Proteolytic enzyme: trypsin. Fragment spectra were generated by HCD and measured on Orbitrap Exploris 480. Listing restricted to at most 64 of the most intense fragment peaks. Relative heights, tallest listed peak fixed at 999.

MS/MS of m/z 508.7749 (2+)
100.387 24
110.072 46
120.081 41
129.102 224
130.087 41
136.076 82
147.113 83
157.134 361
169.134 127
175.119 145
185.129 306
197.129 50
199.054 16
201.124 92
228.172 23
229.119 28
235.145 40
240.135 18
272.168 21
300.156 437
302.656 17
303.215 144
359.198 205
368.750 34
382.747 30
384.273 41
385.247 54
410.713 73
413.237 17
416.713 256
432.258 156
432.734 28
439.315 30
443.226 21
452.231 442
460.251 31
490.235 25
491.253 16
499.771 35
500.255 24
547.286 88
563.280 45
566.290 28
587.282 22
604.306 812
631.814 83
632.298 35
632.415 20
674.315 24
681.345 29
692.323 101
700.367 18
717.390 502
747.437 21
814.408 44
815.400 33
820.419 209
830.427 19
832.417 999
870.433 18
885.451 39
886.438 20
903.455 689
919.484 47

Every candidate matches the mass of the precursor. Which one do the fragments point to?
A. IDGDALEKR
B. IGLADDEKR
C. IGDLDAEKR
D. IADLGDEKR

D = IADLGDEKR. Matched b and y ions by option: 6 for A, 6 for B, 5 for C and 15 for D.

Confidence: high
Marked peaks:
- 157.134: a2
- 175.119: y1
- 185.129: b2
- 201.124: internal DL-CO
- 229.119: internal DL
- 300.156: b3
- 302.656: y5++
- 303.215: y2
- 359.198: y6++
- 385.247: a4
- 413.237: b4
- 416.713: y7++
- 432.258: y3
- 443.226: y8-H2O++
- 452.231: y8++
- 499.771: precursor-H2O++
- 500.255: precursor-NH3++
- 547.286: y4
- 587.282: y5-NH3
- 604.306: y5
- 700.367: y6-NH3
- 717.390: y6
- 814.408: y7-H2O
- 832.417: y7
- 885.451: y8-H2O
- 903.455: y8